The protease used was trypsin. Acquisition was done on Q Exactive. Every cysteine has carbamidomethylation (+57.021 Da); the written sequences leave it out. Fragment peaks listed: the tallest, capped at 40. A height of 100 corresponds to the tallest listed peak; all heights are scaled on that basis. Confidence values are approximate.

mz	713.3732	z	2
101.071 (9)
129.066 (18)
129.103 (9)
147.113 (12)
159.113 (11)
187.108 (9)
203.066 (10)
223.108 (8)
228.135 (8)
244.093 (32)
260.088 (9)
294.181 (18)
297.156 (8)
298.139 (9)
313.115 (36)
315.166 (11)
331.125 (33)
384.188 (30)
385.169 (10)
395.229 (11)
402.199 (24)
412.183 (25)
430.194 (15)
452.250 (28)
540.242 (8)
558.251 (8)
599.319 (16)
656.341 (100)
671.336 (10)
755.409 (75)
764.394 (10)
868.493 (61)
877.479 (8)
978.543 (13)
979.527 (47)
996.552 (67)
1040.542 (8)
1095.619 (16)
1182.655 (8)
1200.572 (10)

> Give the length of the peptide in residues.
14 residues.

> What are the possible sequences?
AGDSVQLVGFGTFK - 0.99

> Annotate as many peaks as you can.
y1+ 147.113
y2+ 294.181
y3+ 395.229
y4+ 452.250
y5+ 599.319
y6+ 656.341
y7+ 755.409
y8+ 868.493
y9+ 996.552
y10+ 1095.619
y11+ 1182.655
b2+ 129.066
b3+ 244.093
b4+ 331.125
b5+ 430.194
b6+ 558.251
b7+ 671.336
y1-H2O+ 129.103
y9-H2O+ 978.543
y9-NH3+ 979.527
b4-H2O+ 313.115
b5-H2O+ 412.183
b6-H2O+ 540.242
a2+ 101.071
a5+ 402.199
int SV-CO 159.113
int SV 187.108
int DS 203.066
int VQ 228.135
int GDS 260.088
int SVQ-H2O 297.156
int SVQ 315.166

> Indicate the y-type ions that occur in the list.
y1, y2, y3, y4, y5, y6, y7, y8, y9, y10 and y11.

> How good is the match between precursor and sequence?
A theoretical m/z of 713.3723 puts the error at +1.3 ppm.

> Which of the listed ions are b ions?
b2, b3, b4, b5, b6 and b7.